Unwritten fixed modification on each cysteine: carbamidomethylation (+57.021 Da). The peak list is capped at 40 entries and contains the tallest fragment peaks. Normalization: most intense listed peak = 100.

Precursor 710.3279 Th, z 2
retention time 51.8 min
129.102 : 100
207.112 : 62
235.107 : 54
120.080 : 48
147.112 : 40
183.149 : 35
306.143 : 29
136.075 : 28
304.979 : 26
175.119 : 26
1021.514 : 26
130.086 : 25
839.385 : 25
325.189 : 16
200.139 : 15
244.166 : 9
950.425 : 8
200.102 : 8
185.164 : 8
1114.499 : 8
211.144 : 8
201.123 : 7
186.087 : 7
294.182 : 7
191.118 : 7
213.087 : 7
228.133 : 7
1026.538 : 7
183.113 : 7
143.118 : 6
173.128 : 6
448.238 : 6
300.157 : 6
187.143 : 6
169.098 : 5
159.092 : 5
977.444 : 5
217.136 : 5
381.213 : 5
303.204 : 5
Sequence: SFAFQGGSNTEFK
ID confidence: probable
PTMs: none | Formula: C64H90N16O21 | Calculated monoisotopic mass: 1418.6466 Da | Precursor error: -3.8 ppm | Matched intensity: 56% | Cleavages seen: 5 of 12 | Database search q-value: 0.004 | Protein match: E3 SUMO-protein ligase RanBP2 (Ranbp2, Q9ERU9) | Protein positions: 1706-1718 | Species: Mus musculus | Observed mass: 1418.641 Da | Specificity: one end was not made by the enzyme
Identified fragments: [(120.080, "imm F"), (129.102, "y1-18"), (130.086, "y1-17"), (147.112, "y1"), (186.087, "internal QG"), (207.112, "a2"), (235.107, "b2"), (294.182, "y2"), (306.143, "b3"), (839.385, "y8"), (950.425, "y9-17")]

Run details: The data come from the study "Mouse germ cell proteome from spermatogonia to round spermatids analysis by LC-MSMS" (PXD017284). The sample was obtained from Mus musculus. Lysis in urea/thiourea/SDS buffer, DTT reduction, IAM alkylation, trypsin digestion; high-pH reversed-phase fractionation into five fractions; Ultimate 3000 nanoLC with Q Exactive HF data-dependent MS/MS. Conditions of this sample: material: male germ cells; fraction: fraction 3. The proteins had been digested by trypsin. Instrument: Q Exactive HF (fragmentation by HCD).